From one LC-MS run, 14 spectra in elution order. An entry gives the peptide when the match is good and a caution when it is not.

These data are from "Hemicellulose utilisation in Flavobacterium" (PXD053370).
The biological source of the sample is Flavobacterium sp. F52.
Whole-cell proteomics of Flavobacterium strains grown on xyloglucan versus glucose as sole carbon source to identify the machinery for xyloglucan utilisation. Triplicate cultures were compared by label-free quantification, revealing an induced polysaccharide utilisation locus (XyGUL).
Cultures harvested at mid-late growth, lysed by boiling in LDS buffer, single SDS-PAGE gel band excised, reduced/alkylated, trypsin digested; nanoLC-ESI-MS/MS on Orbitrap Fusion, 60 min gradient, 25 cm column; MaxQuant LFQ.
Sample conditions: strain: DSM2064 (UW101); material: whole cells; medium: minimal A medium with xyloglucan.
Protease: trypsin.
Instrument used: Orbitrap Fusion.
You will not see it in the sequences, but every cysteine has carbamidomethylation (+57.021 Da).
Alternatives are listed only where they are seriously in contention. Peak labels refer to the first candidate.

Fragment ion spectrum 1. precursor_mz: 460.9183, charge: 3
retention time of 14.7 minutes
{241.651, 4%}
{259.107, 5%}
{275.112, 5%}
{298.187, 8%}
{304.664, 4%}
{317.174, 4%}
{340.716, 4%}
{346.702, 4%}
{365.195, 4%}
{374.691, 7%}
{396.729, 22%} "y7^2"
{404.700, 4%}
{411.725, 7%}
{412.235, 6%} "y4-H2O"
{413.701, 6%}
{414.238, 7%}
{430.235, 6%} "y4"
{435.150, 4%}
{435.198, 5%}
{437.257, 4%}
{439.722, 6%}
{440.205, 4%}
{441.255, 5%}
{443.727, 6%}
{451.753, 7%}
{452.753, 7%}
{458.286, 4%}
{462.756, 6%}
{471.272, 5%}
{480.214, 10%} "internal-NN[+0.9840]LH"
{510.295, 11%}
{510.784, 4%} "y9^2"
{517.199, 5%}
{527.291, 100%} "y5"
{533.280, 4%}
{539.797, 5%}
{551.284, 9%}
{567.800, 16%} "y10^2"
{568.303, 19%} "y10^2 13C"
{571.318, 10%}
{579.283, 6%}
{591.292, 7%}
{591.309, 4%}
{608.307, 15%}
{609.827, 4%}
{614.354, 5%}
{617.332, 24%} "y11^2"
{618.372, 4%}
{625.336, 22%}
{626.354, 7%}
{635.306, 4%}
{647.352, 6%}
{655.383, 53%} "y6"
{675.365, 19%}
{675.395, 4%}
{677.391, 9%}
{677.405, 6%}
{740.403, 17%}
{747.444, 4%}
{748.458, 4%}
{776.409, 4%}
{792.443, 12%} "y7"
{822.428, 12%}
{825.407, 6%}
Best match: FVNN[+0.9840]LHKPSAPR (confidence 0.55); or FVN[+0.9840]NLHKPSAPR (confidence 0.45)

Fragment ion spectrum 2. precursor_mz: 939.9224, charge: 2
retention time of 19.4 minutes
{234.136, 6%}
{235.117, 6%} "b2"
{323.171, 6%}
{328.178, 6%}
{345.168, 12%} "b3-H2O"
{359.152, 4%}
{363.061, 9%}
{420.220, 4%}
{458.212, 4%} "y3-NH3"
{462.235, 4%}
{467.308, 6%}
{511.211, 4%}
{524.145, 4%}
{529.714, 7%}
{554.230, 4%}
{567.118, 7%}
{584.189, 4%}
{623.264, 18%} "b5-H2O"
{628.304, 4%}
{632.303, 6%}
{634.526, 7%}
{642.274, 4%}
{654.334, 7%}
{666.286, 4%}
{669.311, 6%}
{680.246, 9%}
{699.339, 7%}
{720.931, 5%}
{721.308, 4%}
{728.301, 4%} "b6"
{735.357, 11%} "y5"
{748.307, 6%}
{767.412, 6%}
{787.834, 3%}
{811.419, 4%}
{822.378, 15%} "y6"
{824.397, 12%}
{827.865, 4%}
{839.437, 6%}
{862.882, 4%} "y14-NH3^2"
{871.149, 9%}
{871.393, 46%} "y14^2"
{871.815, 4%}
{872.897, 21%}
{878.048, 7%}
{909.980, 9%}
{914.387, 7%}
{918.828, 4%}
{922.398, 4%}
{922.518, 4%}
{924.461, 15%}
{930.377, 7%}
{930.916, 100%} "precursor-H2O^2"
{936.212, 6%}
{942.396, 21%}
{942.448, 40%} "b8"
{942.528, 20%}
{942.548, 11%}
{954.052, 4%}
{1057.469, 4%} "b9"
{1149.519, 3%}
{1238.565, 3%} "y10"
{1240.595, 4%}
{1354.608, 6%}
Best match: HPQYN[+0.9840]SITDSPYHYR (confidence 0.95)

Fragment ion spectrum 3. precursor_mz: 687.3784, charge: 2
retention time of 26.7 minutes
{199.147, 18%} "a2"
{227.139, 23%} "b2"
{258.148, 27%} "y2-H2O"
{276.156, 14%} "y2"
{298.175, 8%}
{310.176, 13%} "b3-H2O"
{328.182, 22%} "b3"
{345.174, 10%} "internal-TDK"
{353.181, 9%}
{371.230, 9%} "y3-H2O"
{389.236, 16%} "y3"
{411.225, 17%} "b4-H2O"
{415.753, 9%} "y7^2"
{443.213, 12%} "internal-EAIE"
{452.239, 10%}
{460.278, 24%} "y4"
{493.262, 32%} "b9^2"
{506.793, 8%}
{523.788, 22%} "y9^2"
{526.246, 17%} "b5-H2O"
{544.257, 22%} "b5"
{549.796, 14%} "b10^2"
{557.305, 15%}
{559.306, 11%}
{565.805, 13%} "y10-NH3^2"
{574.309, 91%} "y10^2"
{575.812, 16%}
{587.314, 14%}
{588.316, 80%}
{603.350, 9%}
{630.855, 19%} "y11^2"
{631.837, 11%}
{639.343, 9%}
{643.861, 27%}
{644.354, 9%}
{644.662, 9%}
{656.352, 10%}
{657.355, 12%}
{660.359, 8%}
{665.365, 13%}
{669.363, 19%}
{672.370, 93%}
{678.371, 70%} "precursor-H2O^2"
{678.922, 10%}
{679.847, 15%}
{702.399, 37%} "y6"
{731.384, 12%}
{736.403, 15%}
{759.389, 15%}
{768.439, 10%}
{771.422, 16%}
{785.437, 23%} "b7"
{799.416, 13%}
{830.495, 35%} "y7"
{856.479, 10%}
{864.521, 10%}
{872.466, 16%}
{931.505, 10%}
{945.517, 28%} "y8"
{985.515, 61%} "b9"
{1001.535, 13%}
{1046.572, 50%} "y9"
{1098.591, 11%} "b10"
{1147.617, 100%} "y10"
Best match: [+26.0157]-SLTTDKIEAIEK (confidence 0.85)

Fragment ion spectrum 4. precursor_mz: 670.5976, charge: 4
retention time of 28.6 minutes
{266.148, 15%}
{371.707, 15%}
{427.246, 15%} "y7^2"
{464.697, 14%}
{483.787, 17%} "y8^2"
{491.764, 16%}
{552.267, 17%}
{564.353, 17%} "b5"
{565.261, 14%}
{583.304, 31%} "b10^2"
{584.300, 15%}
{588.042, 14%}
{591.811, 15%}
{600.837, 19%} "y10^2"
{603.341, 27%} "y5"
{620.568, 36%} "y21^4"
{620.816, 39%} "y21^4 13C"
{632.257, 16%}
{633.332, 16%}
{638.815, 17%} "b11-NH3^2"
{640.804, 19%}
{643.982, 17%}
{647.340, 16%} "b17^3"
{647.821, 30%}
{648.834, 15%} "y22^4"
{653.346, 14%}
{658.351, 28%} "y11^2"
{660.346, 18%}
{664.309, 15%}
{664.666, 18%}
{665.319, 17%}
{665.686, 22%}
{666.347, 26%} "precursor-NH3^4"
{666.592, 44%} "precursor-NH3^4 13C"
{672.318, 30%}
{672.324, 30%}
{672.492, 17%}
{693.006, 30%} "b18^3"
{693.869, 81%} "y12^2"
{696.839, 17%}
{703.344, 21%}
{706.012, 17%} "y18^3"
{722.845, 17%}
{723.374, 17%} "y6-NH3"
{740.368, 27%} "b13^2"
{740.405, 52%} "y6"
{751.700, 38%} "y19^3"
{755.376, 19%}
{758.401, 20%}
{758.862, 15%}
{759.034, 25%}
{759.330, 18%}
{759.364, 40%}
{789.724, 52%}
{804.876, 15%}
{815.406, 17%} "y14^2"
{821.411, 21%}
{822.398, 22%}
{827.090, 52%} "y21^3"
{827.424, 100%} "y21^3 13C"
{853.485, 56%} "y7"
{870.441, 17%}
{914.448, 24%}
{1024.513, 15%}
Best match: SILLHKEDNN[+0.9840]QADYAIIHNTLQK (confidence 0.65); or SILLHKEDN[+0.9840]NQADYAIIHNTLQK (confidence 0.20); or SILLHKEDNNQ[+0.9840]ADYAIIHNTLQK (confidence 0.10)

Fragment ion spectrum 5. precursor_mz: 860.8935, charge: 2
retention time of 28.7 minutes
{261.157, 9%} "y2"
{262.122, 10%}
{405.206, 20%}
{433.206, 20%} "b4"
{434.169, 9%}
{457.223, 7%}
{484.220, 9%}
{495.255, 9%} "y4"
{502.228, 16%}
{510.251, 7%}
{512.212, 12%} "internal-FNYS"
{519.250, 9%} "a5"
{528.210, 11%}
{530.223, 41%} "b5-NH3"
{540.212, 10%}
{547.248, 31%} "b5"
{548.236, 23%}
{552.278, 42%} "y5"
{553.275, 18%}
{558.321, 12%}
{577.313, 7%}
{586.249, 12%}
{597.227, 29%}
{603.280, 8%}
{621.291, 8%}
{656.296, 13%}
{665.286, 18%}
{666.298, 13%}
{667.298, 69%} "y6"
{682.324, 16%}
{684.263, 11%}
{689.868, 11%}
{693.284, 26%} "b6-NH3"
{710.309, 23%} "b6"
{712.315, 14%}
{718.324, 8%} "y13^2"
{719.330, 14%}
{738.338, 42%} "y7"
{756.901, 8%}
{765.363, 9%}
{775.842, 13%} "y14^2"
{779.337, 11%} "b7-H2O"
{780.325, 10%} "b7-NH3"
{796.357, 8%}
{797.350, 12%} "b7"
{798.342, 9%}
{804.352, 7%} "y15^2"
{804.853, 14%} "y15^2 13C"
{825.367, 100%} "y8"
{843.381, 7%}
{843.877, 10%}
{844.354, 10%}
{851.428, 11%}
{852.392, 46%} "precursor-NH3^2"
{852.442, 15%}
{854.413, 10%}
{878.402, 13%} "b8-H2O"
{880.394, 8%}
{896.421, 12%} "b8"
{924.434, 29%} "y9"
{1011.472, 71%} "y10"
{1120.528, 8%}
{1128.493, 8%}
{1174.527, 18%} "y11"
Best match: IGDFNYSVSAN[+0.9840]GAYNK (confidence 0.99)

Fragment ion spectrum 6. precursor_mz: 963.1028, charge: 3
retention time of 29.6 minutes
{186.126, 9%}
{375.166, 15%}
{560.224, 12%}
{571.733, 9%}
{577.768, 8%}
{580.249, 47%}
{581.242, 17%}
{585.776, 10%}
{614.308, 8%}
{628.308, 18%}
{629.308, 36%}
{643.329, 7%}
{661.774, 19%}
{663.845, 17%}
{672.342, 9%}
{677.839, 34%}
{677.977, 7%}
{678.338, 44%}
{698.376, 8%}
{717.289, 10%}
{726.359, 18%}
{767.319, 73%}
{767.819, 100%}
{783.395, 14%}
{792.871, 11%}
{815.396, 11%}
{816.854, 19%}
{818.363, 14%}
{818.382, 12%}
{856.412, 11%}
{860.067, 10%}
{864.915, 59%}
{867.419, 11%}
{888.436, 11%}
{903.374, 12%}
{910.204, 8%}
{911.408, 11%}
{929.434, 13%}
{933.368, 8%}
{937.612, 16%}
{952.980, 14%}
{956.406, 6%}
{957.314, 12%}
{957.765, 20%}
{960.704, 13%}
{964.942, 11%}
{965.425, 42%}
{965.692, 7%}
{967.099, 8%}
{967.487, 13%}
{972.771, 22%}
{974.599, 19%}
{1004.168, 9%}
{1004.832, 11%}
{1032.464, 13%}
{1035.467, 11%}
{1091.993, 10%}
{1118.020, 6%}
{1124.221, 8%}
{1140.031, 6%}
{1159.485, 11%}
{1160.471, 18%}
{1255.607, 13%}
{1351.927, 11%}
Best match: no peptide assigned

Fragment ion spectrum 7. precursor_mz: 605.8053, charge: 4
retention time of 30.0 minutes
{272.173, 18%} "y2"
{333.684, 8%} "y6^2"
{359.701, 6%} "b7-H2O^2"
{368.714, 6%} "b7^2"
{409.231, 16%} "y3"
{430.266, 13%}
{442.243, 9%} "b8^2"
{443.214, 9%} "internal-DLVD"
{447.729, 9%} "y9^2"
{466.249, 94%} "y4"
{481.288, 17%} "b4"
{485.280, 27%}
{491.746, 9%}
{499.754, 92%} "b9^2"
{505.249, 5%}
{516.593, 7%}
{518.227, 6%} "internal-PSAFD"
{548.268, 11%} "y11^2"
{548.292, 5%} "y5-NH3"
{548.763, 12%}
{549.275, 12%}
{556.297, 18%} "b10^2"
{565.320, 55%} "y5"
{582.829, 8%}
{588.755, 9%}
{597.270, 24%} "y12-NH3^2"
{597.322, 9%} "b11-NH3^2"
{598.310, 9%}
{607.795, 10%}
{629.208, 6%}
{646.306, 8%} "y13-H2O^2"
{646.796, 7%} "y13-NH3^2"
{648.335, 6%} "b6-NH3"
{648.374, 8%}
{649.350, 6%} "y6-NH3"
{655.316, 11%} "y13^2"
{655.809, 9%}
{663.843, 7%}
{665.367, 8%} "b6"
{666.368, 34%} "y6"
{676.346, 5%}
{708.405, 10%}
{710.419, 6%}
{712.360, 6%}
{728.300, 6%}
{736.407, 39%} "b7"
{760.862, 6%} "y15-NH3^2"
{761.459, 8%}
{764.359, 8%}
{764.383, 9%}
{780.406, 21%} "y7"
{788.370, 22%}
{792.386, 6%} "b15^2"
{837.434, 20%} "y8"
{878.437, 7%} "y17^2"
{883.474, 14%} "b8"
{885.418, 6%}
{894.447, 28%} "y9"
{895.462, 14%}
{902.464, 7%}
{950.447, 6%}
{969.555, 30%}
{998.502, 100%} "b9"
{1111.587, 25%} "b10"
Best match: [+26.0157]-LANRPSAFDLVDSNGGNTVGHPR (confidence 0.80)

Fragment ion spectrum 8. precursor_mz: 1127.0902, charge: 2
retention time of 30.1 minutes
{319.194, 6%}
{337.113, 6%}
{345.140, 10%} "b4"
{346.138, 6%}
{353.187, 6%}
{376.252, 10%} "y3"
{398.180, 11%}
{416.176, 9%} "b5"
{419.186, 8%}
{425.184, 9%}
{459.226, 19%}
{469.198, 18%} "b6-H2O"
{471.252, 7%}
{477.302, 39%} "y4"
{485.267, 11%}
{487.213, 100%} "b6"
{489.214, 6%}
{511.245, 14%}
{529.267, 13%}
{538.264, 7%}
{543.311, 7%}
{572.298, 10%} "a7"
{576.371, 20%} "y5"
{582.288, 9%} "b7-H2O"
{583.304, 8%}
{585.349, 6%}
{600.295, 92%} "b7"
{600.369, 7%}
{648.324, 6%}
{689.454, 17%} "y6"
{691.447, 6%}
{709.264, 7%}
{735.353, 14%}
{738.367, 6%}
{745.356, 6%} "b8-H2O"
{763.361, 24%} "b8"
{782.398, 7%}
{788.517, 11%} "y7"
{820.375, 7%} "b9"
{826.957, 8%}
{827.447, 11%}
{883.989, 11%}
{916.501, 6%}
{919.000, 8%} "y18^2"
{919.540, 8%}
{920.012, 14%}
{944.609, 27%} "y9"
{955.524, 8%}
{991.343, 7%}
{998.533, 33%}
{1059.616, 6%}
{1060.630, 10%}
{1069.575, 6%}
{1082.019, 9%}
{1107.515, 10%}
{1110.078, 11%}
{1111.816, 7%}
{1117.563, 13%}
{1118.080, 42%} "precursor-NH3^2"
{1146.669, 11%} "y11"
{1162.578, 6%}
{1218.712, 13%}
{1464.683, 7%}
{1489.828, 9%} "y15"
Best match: DAASAAIYGSQASN[+0.9840]GVVLVTTKK picked at isotope +1 (confidence 0.90)

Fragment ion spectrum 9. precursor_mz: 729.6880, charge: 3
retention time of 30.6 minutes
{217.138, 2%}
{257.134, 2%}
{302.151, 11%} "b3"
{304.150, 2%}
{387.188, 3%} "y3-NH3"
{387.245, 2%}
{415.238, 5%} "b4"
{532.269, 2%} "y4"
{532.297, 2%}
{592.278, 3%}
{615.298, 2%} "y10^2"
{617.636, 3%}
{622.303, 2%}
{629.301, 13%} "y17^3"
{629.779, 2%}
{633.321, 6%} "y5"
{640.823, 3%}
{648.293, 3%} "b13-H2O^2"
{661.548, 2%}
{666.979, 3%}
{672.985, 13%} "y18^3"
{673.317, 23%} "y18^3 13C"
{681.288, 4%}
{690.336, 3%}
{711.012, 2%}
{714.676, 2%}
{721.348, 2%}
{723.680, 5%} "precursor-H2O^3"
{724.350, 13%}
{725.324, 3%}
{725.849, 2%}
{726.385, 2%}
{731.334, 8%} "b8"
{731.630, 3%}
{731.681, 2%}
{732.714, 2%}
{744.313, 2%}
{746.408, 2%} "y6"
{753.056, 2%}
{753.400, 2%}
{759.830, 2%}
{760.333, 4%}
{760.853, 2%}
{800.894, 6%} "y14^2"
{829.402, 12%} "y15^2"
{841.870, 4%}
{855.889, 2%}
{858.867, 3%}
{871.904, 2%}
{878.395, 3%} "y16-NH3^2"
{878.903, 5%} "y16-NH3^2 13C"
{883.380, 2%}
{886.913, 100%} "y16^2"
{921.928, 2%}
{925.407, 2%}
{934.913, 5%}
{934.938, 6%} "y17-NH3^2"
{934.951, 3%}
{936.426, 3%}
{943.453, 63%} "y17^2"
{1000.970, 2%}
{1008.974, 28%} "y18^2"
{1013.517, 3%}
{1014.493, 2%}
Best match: GIMLN[+0.9840]GGSVQHMSQLTQQEK (confidence 0.99)

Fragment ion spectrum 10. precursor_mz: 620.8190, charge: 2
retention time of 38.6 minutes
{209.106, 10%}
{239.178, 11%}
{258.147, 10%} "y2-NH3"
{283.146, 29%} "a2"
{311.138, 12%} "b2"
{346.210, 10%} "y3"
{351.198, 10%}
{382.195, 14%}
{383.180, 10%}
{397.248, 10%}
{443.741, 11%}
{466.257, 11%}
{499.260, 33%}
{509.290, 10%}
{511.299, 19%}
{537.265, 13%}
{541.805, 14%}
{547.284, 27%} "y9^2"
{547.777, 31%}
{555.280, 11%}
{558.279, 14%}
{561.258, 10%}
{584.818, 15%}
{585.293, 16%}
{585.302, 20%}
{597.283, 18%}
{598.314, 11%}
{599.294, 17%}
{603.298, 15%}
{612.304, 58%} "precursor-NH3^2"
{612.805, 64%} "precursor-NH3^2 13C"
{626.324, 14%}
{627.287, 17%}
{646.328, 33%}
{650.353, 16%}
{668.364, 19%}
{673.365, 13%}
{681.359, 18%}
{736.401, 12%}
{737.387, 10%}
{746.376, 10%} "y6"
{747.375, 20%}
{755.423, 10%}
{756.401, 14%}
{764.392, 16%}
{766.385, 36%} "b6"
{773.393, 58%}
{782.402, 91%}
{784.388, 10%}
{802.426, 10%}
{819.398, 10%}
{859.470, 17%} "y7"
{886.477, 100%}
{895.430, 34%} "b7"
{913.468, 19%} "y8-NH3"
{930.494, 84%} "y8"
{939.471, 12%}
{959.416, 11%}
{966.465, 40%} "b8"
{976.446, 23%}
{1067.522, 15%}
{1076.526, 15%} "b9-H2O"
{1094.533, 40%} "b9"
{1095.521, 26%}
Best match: FYALRDEAQK (confidence 0.99)

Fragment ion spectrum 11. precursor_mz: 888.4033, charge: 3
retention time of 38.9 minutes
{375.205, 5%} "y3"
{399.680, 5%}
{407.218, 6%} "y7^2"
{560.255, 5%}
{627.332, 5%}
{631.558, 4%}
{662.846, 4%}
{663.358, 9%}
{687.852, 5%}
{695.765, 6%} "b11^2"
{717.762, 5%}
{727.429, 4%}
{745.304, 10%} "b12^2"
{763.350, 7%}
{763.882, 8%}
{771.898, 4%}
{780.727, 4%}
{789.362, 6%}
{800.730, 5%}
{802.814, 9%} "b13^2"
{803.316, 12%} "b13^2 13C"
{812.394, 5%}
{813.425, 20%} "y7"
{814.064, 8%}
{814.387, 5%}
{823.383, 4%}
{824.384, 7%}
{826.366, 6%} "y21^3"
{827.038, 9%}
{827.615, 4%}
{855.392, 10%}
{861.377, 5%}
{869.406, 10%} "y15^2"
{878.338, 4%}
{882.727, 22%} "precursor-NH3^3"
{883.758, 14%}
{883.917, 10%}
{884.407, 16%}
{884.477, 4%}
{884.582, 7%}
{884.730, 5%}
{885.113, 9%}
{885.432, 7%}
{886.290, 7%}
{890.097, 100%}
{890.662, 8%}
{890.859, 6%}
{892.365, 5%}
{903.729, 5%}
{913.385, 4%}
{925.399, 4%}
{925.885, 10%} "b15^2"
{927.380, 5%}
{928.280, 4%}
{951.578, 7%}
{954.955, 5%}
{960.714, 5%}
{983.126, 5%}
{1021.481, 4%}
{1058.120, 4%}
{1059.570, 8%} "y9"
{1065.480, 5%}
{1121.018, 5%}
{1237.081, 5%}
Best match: WPYDYSNPN[+0.9840]HDVDFVPQNVPMK (confidence 0.35)

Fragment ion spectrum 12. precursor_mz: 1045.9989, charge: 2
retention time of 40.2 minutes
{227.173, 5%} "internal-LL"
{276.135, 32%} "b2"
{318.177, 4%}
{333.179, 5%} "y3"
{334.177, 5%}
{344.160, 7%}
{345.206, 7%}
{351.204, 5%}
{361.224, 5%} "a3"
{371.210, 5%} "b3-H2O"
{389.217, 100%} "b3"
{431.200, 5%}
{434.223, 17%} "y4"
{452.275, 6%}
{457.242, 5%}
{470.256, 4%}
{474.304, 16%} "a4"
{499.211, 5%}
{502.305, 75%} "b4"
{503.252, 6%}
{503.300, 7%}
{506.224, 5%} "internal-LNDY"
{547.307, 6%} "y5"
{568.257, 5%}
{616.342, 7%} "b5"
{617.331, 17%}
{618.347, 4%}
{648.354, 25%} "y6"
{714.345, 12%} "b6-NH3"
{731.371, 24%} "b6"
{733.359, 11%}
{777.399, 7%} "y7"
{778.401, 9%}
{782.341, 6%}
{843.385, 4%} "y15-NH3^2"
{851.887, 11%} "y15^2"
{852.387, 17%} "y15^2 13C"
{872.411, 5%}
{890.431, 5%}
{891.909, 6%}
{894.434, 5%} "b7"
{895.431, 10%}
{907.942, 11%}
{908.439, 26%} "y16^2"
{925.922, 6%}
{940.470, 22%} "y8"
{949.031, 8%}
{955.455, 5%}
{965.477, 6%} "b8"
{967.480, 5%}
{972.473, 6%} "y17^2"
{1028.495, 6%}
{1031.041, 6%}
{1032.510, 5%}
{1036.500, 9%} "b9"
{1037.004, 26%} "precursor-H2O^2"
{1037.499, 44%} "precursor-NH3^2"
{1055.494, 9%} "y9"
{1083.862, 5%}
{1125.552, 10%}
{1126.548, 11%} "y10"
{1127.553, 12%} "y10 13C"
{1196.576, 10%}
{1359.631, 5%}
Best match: FQLLNDYAAN[+0.9840]YETLTDAK (confidence 0.45); or FQLIN[+0.9840]DYAANYETLTDAK (confidence 0.35); or FQLLNDYAANYETLTDAK picked at isotope +1 (confidence 0.15)

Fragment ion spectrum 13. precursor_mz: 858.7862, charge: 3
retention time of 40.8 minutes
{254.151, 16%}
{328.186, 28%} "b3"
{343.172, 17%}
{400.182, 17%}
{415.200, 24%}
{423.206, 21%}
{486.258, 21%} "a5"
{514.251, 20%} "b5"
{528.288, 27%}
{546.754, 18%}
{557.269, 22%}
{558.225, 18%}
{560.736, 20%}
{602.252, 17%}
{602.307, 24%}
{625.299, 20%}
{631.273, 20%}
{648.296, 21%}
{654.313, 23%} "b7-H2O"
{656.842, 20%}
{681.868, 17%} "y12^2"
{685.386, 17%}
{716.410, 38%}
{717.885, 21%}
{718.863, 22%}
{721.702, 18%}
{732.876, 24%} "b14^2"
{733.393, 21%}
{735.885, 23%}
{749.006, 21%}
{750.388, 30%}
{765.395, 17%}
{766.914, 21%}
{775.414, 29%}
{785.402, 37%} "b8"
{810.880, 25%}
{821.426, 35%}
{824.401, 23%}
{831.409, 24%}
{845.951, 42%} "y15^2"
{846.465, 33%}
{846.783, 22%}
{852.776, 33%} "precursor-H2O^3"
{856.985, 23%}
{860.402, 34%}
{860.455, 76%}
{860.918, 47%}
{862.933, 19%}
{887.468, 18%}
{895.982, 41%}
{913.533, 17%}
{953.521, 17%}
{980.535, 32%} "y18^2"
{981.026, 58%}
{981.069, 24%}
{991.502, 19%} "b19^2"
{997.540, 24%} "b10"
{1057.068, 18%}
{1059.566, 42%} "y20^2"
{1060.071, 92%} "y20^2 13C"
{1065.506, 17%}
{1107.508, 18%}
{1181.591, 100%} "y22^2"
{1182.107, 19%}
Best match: LVDEGTGIVLNTHN[+0.9840]IPYGSSIFVK (confidence 0.60); or LVDEGTGIVLN[+0.9840]THNIPYGSSIFVK (confidence 0.25)

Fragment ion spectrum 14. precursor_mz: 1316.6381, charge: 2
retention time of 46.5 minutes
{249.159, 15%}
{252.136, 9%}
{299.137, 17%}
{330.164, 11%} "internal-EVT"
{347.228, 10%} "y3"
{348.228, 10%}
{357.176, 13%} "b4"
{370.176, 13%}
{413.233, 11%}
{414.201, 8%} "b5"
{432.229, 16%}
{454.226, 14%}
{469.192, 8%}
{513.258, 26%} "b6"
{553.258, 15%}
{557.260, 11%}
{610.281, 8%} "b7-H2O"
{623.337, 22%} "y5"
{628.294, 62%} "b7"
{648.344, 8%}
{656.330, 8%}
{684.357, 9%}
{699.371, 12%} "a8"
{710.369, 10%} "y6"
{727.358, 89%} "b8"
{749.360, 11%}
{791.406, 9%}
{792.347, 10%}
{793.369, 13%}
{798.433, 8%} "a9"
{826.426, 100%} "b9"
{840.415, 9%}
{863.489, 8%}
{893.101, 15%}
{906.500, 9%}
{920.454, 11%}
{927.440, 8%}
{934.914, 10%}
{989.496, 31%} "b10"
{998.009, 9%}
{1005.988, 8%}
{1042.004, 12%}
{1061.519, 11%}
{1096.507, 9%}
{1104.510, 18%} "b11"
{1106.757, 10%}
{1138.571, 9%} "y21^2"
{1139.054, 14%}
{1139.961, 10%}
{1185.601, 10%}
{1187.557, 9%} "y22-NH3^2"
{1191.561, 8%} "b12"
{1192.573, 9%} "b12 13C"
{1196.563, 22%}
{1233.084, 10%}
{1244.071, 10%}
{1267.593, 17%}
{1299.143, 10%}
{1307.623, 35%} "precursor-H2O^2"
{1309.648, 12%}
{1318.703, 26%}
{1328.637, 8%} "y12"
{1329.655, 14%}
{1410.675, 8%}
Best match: VAAN[+0.9840]GVDVVYDSIGSTLMESFEVTK (confidence 0.95)